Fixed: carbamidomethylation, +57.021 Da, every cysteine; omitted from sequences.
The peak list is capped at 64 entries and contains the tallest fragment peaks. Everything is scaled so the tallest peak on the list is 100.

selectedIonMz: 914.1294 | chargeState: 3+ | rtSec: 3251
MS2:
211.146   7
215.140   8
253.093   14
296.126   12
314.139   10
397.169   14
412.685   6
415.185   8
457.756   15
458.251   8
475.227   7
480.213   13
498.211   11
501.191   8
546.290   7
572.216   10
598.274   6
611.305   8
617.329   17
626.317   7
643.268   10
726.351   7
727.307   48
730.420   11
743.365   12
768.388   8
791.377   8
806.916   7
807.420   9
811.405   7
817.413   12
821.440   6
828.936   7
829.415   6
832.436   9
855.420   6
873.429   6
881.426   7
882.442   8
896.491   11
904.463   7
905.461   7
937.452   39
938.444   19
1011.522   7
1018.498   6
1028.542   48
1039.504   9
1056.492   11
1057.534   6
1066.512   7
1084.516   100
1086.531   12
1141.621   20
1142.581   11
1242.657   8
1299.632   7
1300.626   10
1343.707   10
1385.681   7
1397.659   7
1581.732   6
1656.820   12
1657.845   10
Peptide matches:
- HDPTFEPLFPSETTLNPSLAQEAAK (confidence 0.99)
Modifications: none | Monoisotopic mass: 2739.3392 Da | Precursor error: +9.9 ppm | From protein: Sushi domain-containing protein 2 (SUSD2, Q9UGT4) | Location: 657-681 | Residues whose order the peaks leave open: H1-D2, P3-E6, P10-E12, P17-S18, Q21-K25
Ion assignments: 211.146 (internal PL) | 215.140 (internal TL) | 253.093 (b2) | 412.685 (b7(2+)) | 415.185 (internal PSET) | 457.756 (y9(2+)) | 546.290 (y5) | 617.329 (y6) | 626.317 (internal PSLAQE) | 727.307 (b6) | 730.420 (y7) | 791.377 (b14-18(2+)) | 828.936 (y16(2+)) | 896.491 (y9-18) | 937.452 (b8) | 1011.522 (y10-17) | 1028.542 (y10) | 1066.512 (b9-18) | 1084.516 (b9) | 1141.621 (y11) | 1242.657 (y12) | 1343.707 (y13) | 1397.659 (b12) | 1581.732 (b14-18) | 1656.820 (y16)

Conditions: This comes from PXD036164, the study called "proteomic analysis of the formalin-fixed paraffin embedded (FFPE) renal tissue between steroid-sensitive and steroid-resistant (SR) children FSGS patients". The sample was obtained from Homo sapiens. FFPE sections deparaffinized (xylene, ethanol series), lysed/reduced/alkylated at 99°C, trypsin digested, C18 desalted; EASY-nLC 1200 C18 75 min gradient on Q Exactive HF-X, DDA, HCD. Experimental condition: material: kidney biopsy, formalin-fixed paraffin-embedded; clinical group: focal segmental glomerulosclerosis (children). Digestion was done with trypsin. MS2 fragmentation method: HCD.